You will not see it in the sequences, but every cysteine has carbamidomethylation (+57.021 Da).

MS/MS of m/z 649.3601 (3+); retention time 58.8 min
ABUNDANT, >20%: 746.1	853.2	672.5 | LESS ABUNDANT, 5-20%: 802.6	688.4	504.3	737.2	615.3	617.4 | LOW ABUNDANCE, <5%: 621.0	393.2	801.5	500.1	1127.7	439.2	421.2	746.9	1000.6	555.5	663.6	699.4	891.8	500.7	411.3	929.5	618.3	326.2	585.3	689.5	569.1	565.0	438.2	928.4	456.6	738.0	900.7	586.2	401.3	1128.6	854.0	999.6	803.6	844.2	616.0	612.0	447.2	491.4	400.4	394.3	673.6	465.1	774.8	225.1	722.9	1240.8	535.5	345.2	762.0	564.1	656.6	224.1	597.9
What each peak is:
- y14^2, 746.1
- y16^2, 853.2
- y13^2, 672.5
- y15^2, 802.6
- y7, 688.4
- y5, 504.3
- y12^2, 615.3
- y6, 617.4
- b11-H2O^2, 621.0
- y8, 801.5
- b10-H2O, 1127.7
- b4-NH3, 439.2
- y10, 1000.6
- b6-H2O, 699.4
- y9, 929.5
- y6+i, 618.3
- b3-NH3, 326.2
- b5-H2O, 585.3
- y7+i, 689.5
- b4-H2O, 438.2
- b8-H2O, 928.4
Peptide call: QLTIFNTQAQIAIGGKDK
Assignment confidence: secure
Other contenders: none close
Modifications: none; Elemental formula: C86H144N24O27; Monoisotopic mass: 1945.0633 Da; Precursor mass error: -2.5 ppm; Share of listed intensity explained: 75%; Bonds covered: 11 of 17; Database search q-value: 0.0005; Order not fixed by the main ion series: Q1-L2, T7-Q8, G14-K18

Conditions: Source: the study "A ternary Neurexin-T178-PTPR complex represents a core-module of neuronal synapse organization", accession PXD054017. Organisms in this study: Mus musculus and Rattus norvegicus. Sample details: material: brain membrane fraction; treatment: affinity purification with anti-NRX3; method: Orbitrap Elite, CID top10. Digestion protease: trypsin. Method used for fragmentation: CID. Fragments were measured at unit resolution, so match them within 0.5 m/z.